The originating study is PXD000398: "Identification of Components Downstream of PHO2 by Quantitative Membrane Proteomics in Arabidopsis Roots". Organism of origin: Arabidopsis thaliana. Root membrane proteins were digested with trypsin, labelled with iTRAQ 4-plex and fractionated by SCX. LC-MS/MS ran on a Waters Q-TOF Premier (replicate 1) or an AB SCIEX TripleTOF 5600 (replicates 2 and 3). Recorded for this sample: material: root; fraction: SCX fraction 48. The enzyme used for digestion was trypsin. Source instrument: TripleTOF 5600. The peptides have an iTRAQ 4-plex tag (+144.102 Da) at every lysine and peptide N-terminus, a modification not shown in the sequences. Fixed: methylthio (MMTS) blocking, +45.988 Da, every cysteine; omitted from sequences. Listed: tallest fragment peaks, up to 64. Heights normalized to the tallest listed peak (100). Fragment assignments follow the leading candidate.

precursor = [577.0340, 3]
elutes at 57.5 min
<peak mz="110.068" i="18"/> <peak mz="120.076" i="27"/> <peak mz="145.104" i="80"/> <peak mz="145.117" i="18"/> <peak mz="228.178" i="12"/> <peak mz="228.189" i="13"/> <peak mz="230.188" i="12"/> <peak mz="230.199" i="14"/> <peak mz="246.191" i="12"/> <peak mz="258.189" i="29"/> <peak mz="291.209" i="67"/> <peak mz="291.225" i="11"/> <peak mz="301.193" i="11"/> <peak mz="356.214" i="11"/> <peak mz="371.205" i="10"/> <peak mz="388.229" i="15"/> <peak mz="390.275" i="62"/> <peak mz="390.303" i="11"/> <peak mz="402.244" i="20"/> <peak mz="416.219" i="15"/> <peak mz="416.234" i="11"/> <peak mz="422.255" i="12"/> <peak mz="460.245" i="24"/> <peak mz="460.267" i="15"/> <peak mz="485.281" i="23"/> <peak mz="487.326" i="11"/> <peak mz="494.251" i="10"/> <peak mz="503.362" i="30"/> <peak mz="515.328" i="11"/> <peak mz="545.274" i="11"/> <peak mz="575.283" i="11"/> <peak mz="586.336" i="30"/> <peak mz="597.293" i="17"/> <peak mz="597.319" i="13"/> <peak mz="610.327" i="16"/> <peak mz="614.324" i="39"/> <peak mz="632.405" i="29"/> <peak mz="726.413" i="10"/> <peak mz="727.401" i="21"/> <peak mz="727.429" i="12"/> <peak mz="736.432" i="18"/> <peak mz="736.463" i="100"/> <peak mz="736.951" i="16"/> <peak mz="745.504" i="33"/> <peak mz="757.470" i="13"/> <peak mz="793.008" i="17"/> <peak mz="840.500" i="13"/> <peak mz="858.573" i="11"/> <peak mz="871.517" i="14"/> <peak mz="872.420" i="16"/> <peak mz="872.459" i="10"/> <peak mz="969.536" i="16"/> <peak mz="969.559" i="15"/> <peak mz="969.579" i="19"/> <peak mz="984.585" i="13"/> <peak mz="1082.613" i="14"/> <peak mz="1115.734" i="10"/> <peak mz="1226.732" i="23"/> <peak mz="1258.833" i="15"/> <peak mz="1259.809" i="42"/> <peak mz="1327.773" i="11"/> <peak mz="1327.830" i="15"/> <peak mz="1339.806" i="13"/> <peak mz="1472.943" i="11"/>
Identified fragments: {"291.209": "y1 +K", "390.275": "y2 +V", "503.362": "y3 +I", "632.405": "y4 +E", "745.504": "y5 +L", "858.573": "y6 +I", "1259.809": "y8 +KE", "736.463": "y10++ +PD", "258.189": "b1 +I", "871.517": "b5", "984.585": "b6 +I", "1226.732": "b8 +LE", "1339.806": "b9 +I", "727.429": "y10-H2O++", "230.199": "a1", "356.214": "int. EIL", "485.281": "int. PDK", "515.328": "int. KEI", "614.324": "int. PDKE"}
Interpretation: IPDKEILEIVK
Confidence in the match: secure, 99%
Next best: none found
Elemental formula: C72[13C]9H141N16[15N]3O21; Theoretical neutral mass: 1728.0762 Da; Mass error: +2.3 ppm; Matched intensity: 44%; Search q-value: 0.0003; Precursor neutral mass: 1728.080 Da